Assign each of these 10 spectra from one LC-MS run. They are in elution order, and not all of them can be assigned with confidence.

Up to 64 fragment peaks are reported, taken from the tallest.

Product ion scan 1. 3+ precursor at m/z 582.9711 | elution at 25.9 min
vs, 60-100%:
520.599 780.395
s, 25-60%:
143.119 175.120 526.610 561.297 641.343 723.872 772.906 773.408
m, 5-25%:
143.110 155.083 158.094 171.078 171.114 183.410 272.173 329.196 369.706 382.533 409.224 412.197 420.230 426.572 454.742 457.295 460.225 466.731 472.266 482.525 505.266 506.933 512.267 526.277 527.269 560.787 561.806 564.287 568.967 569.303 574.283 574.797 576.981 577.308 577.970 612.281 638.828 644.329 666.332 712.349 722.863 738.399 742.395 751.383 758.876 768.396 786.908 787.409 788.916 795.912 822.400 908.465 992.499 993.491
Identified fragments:
175.120  y1 +R
641.343  y7
738.399  y8 +P
908.465  y10 +P(+15.99)G
561.297  y12^2+ +GR
526.277  y16^3+
171.114  b2 +GL
420.230  b8^2+
505.266  b10^2+ +P(+15.99)G
638.828  b13^2+ +PP(+15.99)G
751.383  b16^2+ +PAG
786.908  b17^2+ +A
158.094  y1-17
723.872  y15-17^2+
780.395  y16-17^2+
992.499  b10-17
143.119  a2
155.083  GP internal
171.078  P(+15.99)G internal
526.610  y16^3+ 13C
787.409  b17^2+ 13C
Shortlist:
#1 GLP(+15.99)GERGRP(+15.99)GPP(+15.99)GPAGAR | moderate

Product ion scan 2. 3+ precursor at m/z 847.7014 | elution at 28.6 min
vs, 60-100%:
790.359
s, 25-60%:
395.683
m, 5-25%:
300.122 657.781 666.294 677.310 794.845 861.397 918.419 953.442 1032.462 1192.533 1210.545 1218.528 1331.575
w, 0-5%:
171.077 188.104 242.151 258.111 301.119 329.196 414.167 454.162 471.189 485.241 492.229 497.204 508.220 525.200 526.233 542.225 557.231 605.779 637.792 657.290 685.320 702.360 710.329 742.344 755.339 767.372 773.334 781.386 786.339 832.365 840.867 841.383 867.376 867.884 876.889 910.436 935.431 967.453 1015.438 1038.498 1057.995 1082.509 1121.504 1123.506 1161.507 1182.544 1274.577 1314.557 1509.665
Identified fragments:
492.229  y4
677.310  y6 +GQ
790.359  y7 +P(+15.99)
395.683  y7^2+
861.397  y8 +A
918.419  y9 +G
1032.462  y10 +N
1161.507  y11 +E
1218.528  y12 +G
1331.575  y13 +P(+15.99)
666.294  y13^2+
794.845  y16^2+ +P(+15.99)GS
301.119  b4
414.167  b5 +P(+15.99)
542.225  b7 +AG
767.372  b9 +PK
953.442  b11 +GE
1123.506  b13 +P(+15.99)G
1210.545  b14 +S
605.779  b14^2+
1509.665  b17 +P(+15.99)GE
755.339  b17^2+
840.867  b19^2+ +NG
773.334  y7-17
1015.438  y10-17
508.220  y10-17^2+
1314.557  y13-17
657.290  y13-18^2+
657.781  y13-17^2+
786.339  y16-17^2+
935.431  b11-18
1192.533  b14-18
867.376  b20-18^2+
1182.544  a14
171.077  GP(+15.99) internal
258.111  P(+15.99)GS internal
300.122  GEP(+15.99) internal
471.189  P(+15.99)GENG internal
867.884  b20-18^2+ 13C
Shortlist:
#1 GDAGP(+15.99)AGPKGEP(+15.99)GSP(+15.99)GENGAP(+15.99)GQM(+15.99)GP(+15.99)R | low
#2 GDAGPAGP(+15.99)KGEP(+15.99)GSP(+15.99)GENGAP(+15.99)GQM(+15.99)GP(+15.99)R | very low
The peaks do not settle the modification site.

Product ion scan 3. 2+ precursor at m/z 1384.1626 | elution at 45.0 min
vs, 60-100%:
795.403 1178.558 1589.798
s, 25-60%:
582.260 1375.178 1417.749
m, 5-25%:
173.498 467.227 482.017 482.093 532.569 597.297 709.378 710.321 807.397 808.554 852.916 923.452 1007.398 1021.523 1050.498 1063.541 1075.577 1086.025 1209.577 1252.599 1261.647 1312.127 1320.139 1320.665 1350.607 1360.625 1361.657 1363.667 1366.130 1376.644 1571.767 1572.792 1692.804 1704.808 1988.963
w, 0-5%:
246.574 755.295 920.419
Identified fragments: no assignments
Shortlist: no reliable match

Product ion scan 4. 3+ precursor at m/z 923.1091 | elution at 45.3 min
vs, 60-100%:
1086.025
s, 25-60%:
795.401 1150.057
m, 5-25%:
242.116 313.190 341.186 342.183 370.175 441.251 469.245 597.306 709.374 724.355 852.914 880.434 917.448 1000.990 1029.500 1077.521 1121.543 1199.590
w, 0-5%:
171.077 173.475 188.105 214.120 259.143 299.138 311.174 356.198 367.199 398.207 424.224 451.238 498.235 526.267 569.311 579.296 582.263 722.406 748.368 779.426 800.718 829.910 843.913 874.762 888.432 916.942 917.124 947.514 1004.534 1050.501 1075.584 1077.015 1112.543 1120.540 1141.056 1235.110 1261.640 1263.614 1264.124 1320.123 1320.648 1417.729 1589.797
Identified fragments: no assignments
Shortlist: unassigned

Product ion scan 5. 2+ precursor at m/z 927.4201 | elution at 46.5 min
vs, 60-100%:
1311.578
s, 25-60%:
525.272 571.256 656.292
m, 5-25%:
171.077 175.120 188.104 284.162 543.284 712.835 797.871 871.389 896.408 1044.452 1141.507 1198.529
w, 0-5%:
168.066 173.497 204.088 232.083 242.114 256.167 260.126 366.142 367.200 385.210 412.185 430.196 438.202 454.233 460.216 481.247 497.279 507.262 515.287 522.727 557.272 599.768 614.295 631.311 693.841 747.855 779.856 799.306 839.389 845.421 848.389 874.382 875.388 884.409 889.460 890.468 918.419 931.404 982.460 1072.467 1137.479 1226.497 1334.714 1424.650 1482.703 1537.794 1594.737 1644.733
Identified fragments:
175.120  y1 +R
460.216  y4 +P(+15.99)GD
557.272  y5 +P
614.295  y6 +G
874.382  y8 +P(+15.99)M(+15.99)
931.404  y9 +G
1044.452  y10 +P(+15.99)
522.727  y10^2+
1141.507  y11 +P
571.256  y11^2+
1198.529  y12 +G
599.768  y12^2+
1311.578  y13 +P(+15.99)
656.292  y13^2+
1424.650  y14 +L
712.835  y14^2+
1594.737  y16 +P(+15.99)G
797.871  y16^2+
848.389  y17^2+ +T
260.126  b3 +TGT
430.196  b5 +P(+15.99)G
543.284  b6 +L
839.389  y17-18^2+
242.114  b3-18
412.185  b5-18
525.272  b6-18
515.287  a6
918.419  precursor-18^2+
171.077  P(+15.99)G internal
284.162  P(+15.99)GL internal
385.210  TP(+15.99)GL internal
438.202  P(+15.99)GPP(+15.99)G internal
454.233  P(+15.99)GLP(+15.99)G internal
875.388  y8 13C
Shortlist:
#1 TGTP(+15.99)GLP(+15.99)GPP(+15.99)GP(+15.99)M(+15.99)GPP(+15.99)GDR | moderate

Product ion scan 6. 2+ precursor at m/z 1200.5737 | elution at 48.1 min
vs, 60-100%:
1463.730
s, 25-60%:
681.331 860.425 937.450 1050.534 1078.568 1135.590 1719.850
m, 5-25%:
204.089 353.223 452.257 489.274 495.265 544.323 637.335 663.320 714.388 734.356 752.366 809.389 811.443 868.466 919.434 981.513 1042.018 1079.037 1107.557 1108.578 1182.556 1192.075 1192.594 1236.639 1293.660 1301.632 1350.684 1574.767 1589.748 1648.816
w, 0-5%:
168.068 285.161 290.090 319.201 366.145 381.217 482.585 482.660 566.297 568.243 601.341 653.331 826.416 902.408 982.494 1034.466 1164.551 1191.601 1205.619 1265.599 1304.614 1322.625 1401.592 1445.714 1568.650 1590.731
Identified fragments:
544.323  y5
601.341  y6 +G
714.388  y7 +P(+15.99)
811.443  y8 +P
868.466  y9 +G
981.513  y10 +P(+15.99)
1078.568  y11 +P
1135.590  y12 +G
1236.639  y13 +T
1293.660  y14 +G
1350.684  y15 +G
1463.730  y16 +P(+15.99)
1648.816  y18 +GQ
1719.850  y19 +A
860.425  y19^2+
1050.534  y23^2+
1079.037  y24^2+ +G
1107.557  y25^2+ +G
568.243  b7
681.331  b8 +I
752.366  b9 +A
809.389  b10 +G
937.450  b11 +Q
1164.551  b14 +P(+15.99)GG
1265.599  b15 +T
1322.625  b16 +G
1589.748  b19 +PP(+15.99)G
1445.714  y16-18
1574.767  y17-17
1042.018  y23-17^2+
663.320  b8-18
734.356  b9-18
919.434  b11-18
1304.614  b16-18
653.331  a8
1192.075  precursor-17^2+
285.161  QGV internal
381.217  PP(+15.99)GI internal
452.257  PP(+15.99)GIA internal
Shortlist:
#1 GEGGPP(+15.99)GIAGQP(+15.99)GGTGPP(+15.99)GPP(+15.99)GP(+15.99)QGVK | moderate

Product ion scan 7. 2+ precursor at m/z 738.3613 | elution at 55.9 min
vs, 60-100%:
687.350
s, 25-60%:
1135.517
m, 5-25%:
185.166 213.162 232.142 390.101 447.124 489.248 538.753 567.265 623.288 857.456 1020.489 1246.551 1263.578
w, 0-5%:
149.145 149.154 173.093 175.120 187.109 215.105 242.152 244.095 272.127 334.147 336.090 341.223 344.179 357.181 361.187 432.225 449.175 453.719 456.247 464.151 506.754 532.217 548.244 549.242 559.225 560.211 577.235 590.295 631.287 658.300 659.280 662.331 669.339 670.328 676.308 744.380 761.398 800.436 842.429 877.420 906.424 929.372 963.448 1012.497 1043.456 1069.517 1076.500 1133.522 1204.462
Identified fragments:
175.120  y1 +R
232.142  y2 +G
361.187  y3 +E
432.225  y4 +A
489.248  y5 +G
590.295  y6 +T
687.350  y7 +P
344.179  y7^2+
800.436  y8 +L
857.456  y9 +G
1020.489  y10 +M(+31.99)
1135.517  y11 +D
1263.578  y12 +Q
213.162  b2 +VL
341.223  b3 +Q
456.247  b4 +D
676.308  b6 +M(+31.99)G
669.339  y7-18
670.328  y7-17
1246.551  y12-17
623.288  y12-18^2+
658.300  b6-18
659.280  b6-17
185.166  a2
242.152  LQ internal
244.095  QD internal
334.147  M(+31.99)GL internal
336.090  DM(+31.99)G internal
357.181  LQD internal
449.175  DM(+31.99)GL internal
464.151  QDM(+31.99)G internal
Shortlist:
#1 VLQDM(+31.99)GLPTGAEGR | high
Theoretical neutral mass: 1474.7086 Da

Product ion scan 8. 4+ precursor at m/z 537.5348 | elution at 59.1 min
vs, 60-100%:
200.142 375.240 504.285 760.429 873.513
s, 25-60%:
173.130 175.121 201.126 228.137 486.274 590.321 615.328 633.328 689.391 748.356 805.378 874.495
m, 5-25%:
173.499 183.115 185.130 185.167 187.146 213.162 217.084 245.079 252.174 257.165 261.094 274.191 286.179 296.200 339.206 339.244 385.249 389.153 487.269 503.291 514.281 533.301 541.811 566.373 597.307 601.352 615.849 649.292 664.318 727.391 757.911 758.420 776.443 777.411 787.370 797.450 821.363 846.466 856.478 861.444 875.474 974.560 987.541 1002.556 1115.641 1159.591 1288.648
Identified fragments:
175.121  y1 +R
274.191  y2 +V
375.240  y3 +T
504.285  y4 +E
633.328  y5 +E
748.356  y6 +D
805.378  y7 +G
228.137  b2 +NL
566.373  b5 +KPI
541.811  b9^2+
757.911  b13^2+
257.165  y2-17
486.274  y4-18
787.370  y7-18
339.206  b3-17
533.301  b9-17^2+
200.142  a2
173.130  TV-28 internal
183.115  TV-18 internal
201.126  TV internal
217.084  DE-28 internal
245.079  DE internal
261.094  P(+15.99)M(+15.99) internal
339.244  LKP internal
389.153  P(+15.99)M(+15.99)Q internal
727.391  PIKP(+15.99)M(+15.99)Q internal
Shortlist:
#1 NLKPIKP(+15.99)M(+15.99)QFLGDEETVR | moderate

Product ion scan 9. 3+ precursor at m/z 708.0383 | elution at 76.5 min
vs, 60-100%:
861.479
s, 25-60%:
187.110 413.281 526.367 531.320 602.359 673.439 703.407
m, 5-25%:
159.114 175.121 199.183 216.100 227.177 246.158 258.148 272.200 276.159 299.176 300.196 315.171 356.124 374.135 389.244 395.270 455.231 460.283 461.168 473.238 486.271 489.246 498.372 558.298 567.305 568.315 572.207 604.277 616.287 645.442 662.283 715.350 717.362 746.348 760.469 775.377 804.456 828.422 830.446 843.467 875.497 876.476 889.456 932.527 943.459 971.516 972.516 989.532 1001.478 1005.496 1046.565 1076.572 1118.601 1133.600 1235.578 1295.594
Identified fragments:
276.159  y2 +EK
389.244  y3 +I
460.283  y4 +A
531.320  y5 +A
602.359  y6 +A
703.407  y7 +T
804.456  y8 +T
861.479  y9 +G
989.532  y10 +Q
1076.572  y11 +S
300.196  b2 +K(+58.01)L
413.281  b3 +L
526.367  b4 +L
673.439  b5 +F
760.469  b6 +S
875.497  b7 +D
932.527  b8 +G
1046.565  b9 +N
1133.600  b10 +S
567.305  b10^2+
258.148  y2-18
843.467  y9-18
972.516  y10-17
486.271  y10-18^2+
395.270  b3-18
558.298  b10-18^2+
159.114  a1
272.200  a2
498.372  a4
645.442  a5
199.183  LL-28 internal
216.100  SQ internal
227.177  LL internal
315.171  TAAA internal
374.135  SDGN internal
Shortlist:
#1 K(+58.01)LLLFSDGNSQGTTAAAIEK | moderate

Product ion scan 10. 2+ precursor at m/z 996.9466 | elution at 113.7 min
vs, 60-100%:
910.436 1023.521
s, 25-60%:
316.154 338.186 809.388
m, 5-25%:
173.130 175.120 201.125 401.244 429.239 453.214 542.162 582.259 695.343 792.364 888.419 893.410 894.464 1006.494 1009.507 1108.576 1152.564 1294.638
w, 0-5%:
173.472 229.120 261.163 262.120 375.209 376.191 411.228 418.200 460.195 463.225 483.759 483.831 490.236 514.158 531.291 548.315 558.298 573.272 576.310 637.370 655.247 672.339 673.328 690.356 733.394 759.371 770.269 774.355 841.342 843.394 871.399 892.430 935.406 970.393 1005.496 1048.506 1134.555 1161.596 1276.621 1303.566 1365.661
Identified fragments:
175.120  y1 +R
338.186  y2 +Y
453.214  y3 +D
582.259  y4 +E
695.343  y5 +L
809.388  y6 +N
910.436  y7 +T
1023.521  y8 +I
1152.564  y9 +E
1303.566  y10 +C(+47.98)
201.125  b2 +SL
316.154  b3 +D
429.239  b4 +L
576.310  b5 +F
690.356  b6 +N
841.342  b7 +C(+47.98)
970.393  b8 +E
792.364  y6-17
892.430  y7-18
893.410  y7-17
1006.494  y8-17
1134.555  y9-18
411.228  b4-18
558.298  b5-18
672.339  b6-18
673.328  b6-17
173.130  a2
401.244  a4
548.315  a5
229.120  LD internal
261.163  LF internal
262.120  FN internal
375.209  LFN internal
376.191  DLF internal
490.236  DLFN internal
542.162  FNC(+47.98)E internal
Shortlist:
#1 SLDLFNC(+47.98)EITNLEDYR | high
Theoretical neutral mass: 1991.8782 Da

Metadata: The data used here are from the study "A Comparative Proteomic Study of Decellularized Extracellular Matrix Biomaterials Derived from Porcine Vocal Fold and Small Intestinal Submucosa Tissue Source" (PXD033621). organism=Sus scrofa. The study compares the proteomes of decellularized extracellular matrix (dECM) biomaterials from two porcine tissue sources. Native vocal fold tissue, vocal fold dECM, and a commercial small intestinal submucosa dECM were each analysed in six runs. Conditions of this sample: material: small intestinal submucosa; treatment: decellularized (commercial). The protease used was trypsin. MS instrument: Orbitrap Fusion.